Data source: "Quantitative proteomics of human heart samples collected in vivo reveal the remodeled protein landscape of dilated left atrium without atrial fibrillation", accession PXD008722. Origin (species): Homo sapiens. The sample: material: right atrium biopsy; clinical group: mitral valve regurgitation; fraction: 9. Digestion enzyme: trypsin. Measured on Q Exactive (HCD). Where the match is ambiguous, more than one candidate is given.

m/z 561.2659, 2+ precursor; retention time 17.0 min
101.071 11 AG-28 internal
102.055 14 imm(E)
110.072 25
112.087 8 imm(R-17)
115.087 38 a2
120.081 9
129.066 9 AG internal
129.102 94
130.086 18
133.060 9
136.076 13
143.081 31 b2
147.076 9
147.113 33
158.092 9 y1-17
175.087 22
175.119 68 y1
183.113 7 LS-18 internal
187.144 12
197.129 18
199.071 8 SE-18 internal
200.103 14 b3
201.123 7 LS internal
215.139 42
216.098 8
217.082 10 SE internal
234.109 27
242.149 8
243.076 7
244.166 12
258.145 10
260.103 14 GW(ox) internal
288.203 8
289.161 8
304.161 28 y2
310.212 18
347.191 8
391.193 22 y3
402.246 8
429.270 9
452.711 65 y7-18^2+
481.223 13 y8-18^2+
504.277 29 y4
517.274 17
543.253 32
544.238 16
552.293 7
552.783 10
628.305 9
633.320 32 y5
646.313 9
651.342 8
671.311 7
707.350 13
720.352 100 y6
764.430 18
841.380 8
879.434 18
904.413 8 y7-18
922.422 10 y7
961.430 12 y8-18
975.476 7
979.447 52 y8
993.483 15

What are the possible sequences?
1) AAGW(ox)SELSER [fairly high]

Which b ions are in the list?
b2 and b3.

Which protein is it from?
Pterin-4-alpha-carbinolamine dehydratase 2 (PCBD2, Q9H0N5), residues 49 to 58.

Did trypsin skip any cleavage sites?
Count: 0.